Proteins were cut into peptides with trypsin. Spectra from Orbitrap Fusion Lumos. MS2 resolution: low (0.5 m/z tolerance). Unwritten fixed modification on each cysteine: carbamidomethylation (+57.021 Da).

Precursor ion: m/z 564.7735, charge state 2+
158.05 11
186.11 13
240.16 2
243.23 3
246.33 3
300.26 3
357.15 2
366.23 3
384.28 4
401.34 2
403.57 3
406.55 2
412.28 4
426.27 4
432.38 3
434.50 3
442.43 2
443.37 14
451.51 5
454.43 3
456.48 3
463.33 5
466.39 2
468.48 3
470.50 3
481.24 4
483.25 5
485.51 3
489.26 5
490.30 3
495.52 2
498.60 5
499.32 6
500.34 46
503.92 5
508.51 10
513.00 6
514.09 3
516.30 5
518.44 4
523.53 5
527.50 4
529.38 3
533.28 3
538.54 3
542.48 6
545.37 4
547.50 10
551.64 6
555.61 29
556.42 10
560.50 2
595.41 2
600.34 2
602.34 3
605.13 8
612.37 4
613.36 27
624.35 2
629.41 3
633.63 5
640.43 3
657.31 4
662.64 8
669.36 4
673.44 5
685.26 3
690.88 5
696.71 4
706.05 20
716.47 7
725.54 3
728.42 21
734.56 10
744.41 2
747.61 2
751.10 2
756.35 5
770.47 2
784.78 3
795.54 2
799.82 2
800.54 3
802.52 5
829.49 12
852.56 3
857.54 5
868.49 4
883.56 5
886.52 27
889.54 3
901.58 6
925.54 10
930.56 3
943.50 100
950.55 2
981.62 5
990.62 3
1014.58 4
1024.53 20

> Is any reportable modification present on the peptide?
No reportable modification.

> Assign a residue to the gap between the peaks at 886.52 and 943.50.
gap=56.98; residue=glycine (G); residue mass=57.02

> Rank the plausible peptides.
NAGGTDLGPNGR (confident, 99%)

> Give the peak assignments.
943.50 y10, 500.34 y5, 555.61 precursor-H2O 2+, 613.36 y6, 886.52 y9, 728.42 y7, 443.37 y4, 186.11 b2, 829.49 y8, 158.05 a2 or y1-NH3, 925.54 y10-H2O, 516.30 b6, 483.25 y5-NH3, 868.49 y9-H2O, 1014.58 y11, 426.27 y4-NH3, 384.28 b5-NH3, 612.37 b7-NH3, 669.36 b8-NH3, 629.41 b7, 300.26 b4, 243.23 b3

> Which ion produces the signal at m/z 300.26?
Ion: b4. m/z: 300.26. Corresponds to the first 4 residues (NAGG), charge 1+.

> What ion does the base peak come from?
m/z 943.50 = y10; the last 10 residues (GGTDLGPNGR), charge 1+.

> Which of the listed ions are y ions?
y4, y5, y6, y7, y8, y9, y10 and y11.